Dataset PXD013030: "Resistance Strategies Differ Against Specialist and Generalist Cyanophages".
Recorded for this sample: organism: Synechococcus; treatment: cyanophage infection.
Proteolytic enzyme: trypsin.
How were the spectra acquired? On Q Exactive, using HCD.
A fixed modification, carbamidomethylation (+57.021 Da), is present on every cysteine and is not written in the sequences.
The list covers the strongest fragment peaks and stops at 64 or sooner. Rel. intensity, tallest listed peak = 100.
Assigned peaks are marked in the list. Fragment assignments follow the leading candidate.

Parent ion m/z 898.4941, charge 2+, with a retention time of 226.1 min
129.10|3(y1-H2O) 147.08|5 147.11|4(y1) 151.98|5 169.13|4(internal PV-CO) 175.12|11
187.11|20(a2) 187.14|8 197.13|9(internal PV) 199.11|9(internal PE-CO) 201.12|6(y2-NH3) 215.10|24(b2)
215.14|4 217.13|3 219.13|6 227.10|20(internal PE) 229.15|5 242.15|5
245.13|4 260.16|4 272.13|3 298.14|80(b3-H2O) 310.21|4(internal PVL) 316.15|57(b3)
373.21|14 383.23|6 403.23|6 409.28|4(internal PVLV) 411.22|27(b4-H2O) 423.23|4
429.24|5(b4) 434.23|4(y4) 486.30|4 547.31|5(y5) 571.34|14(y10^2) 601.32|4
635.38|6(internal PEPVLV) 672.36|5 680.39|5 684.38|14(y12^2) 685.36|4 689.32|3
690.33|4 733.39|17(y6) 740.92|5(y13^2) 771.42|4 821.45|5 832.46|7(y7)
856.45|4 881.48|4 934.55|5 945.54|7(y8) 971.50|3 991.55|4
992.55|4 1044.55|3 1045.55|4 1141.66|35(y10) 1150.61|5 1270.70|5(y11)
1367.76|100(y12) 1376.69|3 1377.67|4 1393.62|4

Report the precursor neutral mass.
1794.974 Da; that is (m/z − 1.00728) times 2.

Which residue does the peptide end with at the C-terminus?
Lysine [K].

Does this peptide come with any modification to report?
None.

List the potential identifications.
DVTLPEPVLVWLTDAK (0.99)

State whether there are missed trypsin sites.
Zero.

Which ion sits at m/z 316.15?
mz=316.15; ion=b3; description=the first 3 residues (DVT), charge 1+

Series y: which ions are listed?
y1, y4, y5, y6, y7, y8, y10, y11, y12 and y13.